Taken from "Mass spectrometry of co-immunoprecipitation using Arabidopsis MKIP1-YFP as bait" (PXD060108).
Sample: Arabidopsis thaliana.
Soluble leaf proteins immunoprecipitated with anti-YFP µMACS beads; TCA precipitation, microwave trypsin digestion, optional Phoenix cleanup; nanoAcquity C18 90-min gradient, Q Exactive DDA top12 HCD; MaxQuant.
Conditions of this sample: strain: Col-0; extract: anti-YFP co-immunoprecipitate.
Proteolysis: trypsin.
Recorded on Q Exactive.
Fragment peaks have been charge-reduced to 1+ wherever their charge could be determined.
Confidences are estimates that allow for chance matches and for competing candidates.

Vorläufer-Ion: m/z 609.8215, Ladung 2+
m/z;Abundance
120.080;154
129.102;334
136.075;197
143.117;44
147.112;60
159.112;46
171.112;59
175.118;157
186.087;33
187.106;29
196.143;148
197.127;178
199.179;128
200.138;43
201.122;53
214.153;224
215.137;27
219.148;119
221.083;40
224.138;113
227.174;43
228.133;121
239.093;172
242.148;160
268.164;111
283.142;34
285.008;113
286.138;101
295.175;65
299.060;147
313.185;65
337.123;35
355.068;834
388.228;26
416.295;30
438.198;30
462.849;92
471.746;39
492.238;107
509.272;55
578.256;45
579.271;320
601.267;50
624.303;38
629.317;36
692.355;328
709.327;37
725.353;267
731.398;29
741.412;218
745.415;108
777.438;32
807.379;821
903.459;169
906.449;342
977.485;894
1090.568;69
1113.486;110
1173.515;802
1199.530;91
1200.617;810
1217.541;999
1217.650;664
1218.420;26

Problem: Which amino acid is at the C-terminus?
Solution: The residue is arginine (R).

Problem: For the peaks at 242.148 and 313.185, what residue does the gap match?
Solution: Gap: 71.037 | Match: alanine (A) | Residue mass: 71.037

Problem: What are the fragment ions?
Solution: 175.118 (y1), 214.153 (a2), 224.138 (b2-H2O), 242.148 (b2), 286.138 (AVD internal), 295.175 (b3-H2O), 313.185 (b3), 492.238 (y4), 509.272 (b5-H2O), 579.271 (y5), 692.355 (y6), 807.379 (y7), 906.449 (y8), 977.485 (y9), 1090.568 (y10)

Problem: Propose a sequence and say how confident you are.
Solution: QLAVDLSTSER
Confidence: firm

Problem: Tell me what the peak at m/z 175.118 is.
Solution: Ion y1 is the peak at m/z 175.118: the last residue (R), charge 1+.

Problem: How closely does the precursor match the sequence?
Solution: The calculated m/z equals 609.8199; accordingly, the error equals +2.7 ppm.

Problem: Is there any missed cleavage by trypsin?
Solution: Zero missed sites.